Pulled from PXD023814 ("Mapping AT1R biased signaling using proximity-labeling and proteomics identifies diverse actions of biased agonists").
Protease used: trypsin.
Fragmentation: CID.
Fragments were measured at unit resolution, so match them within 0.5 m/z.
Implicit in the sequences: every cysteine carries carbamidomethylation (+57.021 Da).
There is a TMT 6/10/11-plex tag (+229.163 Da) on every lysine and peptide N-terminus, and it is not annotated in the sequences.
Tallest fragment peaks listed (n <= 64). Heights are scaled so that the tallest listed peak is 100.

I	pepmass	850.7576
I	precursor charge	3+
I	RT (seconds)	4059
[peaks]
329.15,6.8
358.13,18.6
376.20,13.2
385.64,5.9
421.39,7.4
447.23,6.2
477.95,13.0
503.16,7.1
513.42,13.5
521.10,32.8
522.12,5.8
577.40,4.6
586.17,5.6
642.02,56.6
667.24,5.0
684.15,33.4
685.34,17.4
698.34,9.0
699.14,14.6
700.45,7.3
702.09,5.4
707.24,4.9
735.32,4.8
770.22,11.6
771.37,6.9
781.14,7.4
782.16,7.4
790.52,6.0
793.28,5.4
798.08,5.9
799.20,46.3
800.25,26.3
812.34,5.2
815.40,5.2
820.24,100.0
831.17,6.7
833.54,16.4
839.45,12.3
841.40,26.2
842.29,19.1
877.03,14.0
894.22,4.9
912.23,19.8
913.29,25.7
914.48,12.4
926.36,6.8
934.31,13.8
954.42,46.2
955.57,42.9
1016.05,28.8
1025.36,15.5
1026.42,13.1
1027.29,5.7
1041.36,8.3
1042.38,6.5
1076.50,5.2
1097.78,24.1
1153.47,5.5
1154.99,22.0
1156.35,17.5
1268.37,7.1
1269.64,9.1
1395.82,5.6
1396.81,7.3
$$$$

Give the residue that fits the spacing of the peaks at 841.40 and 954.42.
Taking the difference yields 113.02, in agreement with leucine or isoleucine (L/I), residue mass 113.08.

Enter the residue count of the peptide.
It has 20 residues.

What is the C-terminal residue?
Histidine, H.

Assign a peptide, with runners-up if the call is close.
VEQIAAIAQELNELDYYDSH
Posterior probability: 99%

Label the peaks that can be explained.
ion	m/z
b1	329.15
y3	358.13
y4-H2O	503.16
b8^2	513.42
y4	521.10
y4 13C	522.12
b3	586.17
b10^2	642.02
y5	684.15
y5 13C	685.34
b11^2	698.34
y11^2	699.14
b5	770.22
b5 13C	771.37
y6-H2O	781.14
y6	799.20
y6 13C	800.25
b13^2	820.24
b6	841.40
y7-H2O	894.22
y7	912.23
y16^2	926.36
b15^2	934.31
b7	954.42
b8	1025.36
y8	1041.36
y8 13C	1042.38
b9	1153.47
b18^2	1154.99
y10	1268.37
b11	1395.82

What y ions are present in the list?
y3, y4, y5, y6, y7, y8, y10, y11 and y16.